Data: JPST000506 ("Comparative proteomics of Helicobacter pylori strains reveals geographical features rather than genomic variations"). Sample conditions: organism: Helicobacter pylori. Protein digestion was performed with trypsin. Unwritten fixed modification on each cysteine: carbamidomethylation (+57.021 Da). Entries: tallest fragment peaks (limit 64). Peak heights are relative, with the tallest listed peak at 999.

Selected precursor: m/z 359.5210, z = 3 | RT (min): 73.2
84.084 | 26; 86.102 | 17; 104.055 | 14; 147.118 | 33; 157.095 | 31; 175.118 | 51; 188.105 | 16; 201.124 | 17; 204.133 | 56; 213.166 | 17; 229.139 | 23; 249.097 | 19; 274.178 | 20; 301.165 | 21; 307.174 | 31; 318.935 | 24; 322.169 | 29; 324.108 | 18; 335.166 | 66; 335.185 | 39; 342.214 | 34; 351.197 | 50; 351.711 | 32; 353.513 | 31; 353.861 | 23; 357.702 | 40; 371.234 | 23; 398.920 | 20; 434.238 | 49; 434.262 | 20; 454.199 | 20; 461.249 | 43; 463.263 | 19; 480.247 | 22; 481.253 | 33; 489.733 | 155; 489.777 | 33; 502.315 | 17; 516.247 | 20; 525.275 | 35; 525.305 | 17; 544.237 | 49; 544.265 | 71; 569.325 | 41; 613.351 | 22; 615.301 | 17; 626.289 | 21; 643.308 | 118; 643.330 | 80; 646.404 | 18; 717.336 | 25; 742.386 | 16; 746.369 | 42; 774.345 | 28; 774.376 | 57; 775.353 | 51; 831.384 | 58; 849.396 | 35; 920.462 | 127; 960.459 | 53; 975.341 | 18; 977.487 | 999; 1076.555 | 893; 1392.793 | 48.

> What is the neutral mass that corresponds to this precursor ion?
Take the m/z, subtract 1.00728, multiply what remains by 3, and you get 1075.541 Da.

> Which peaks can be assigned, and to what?
y2 +GK = 204.133 | y3 +M = 335.166 | y4 +V = 434.238 | y8 = 920.462 | y9 +G = 977.487 | b2 +VG = 157.095 | b6 = 643.308 | b7 +V = 742.386 | y9-NH3 = 960.459 | y9-H2O^2+ = 480.247 | b6-NH3 = 626.289 | precursor-H2O^3+ = 353.513 | imm(M) = 104.055

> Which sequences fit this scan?
VGSRNEVMGK - 0.90